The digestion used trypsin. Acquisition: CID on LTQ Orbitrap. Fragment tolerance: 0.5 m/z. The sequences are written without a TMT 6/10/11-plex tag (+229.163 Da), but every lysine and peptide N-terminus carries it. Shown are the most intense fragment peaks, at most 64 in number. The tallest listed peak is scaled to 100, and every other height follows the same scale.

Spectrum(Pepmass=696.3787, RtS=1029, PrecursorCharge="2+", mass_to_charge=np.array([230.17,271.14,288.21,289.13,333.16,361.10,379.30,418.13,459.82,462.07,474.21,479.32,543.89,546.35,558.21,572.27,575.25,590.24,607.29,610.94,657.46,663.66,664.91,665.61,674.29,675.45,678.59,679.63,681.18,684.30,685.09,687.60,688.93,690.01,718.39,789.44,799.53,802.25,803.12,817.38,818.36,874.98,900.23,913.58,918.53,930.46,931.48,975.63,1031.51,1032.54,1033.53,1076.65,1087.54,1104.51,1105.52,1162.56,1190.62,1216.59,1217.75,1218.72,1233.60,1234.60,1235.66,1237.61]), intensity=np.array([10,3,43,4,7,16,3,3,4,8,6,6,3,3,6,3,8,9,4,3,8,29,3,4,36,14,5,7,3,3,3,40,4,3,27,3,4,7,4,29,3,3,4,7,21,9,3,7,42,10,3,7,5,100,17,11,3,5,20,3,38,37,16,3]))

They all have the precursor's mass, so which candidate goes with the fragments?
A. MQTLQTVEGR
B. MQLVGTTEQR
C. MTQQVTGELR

Candidate C: MTQQVTGELR.

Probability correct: 99%
Ion assignments: 288.21 y2, 474.21 y4, 575.25 y5, 674.29 y6, 930.46 y8, 1031.51 y9, 361.10 b1, 462.07 b2, 590.24 b3, 718.39 b4, 817.38 b5, 918.53 b6, 1104.51 b8, 1217.75 b9, 271.14 y2-NH3, 558.21 y5-NH3, 572.27 b3-H2O, 799.53 b5-H2O, 1087.54 b8-NH3, 333.16 a1, 789.44 a5, 687.60 prec-H2O 2+, 675.45 y6 M+1, 818.36 b5 M+1, 931.48 y8 M+1, 1032.54 y9 M+1, 1105.52 b8 M+1, 1218.72 b9 M+1